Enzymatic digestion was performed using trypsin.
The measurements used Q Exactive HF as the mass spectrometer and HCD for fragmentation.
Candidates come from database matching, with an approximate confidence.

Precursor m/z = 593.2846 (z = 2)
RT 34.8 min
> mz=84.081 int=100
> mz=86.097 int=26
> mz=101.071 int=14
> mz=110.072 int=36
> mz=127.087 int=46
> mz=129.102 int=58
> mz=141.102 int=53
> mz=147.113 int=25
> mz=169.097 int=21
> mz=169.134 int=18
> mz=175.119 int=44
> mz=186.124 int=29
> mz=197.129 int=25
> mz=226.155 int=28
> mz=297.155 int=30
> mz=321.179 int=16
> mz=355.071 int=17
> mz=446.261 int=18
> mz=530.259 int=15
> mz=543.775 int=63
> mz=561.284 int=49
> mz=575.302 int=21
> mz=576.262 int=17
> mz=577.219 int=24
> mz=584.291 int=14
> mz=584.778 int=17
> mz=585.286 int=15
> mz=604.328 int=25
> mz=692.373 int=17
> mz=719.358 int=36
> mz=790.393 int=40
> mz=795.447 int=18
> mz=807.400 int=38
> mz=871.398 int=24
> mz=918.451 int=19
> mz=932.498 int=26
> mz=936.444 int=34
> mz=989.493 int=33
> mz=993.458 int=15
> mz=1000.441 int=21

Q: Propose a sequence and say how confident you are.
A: [+57.0215]-KEDM[+15.9949]TYAVR
P(correct): 90%

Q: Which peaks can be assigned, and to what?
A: 84.081 immonium K-NH3, 175.119 y1, 186.124 b1, 297.155 b2-H2O, 561.284 precursor-CH4SO^2+, 692.373 y6-CH4SO, 807.400 y7-CH4SO, 871.398 y7, 936.444 y8-CH4SO, 1000.441 y8